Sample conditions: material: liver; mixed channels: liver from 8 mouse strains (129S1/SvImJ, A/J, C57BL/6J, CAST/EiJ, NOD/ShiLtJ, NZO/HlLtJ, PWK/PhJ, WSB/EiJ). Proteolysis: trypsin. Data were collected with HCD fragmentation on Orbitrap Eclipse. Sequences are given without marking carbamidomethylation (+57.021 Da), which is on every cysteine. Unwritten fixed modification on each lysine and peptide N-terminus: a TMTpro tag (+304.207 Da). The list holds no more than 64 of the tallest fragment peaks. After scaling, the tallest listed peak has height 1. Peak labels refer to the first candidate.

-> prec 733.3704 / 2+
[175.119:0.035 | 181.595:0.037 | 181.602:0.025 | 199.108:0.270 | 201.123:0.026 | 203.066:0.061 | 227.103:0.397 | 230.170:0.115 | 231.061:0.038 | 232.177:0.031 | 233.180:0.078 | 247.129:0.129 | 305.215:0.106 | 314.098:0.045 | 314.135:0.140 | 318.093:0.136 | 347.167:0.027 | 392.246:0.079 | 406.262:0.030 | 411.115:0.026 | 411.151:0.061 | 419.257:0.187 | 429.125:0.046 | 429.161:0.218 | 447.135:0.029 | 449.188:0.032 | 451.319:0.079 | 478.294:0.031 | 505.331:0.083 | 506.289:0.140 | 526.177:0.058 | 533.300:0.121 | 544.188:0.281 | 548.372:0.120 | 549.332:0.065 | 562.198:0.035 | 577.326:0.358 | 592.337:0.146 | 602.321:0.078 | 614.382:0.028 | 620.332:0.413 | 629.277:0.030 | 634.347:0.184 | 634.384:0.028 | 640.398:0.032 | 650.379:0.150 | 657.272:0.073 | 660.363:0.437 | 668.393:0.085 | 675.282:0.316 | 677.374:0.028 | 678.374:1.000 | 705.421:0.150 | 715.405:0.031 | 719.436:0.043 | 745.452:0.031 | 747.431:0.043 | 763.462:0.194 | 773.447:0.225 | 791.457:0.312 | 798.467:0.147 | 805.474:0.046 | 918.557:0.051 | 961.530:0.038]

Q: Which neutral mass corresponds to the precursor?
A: The m/z less the proton mass (1.00728), all multiplied by 2, is 1464.726 Da.

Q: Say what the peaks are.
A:
ion	m/z
int PE-CO	199.108
int SD	203.066
int PE	227.103
int DD	231.061
y2	247.129
tag ion	305.215
int PES	314.135
int SDD	318.093
b1	419.257
int PESD	429.161
int ESDD	447.135
y4	449.188
a2	478.294
b2	506.289
int PESDD	544.188
a3	549.332
b3	577.326
a4	650.379
y6-H2O	657.272
b4-H2O	660.363
y6	675.282
b4	678.374
a5	763.462
b5-H2O	773.447
b5	791.457

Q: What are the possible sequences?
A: NSATIPESDDL
Estimated probability: 99%

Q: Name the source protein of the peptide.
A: Histidine ammonia-lyase (Hal, P35492), residues 647 to 657.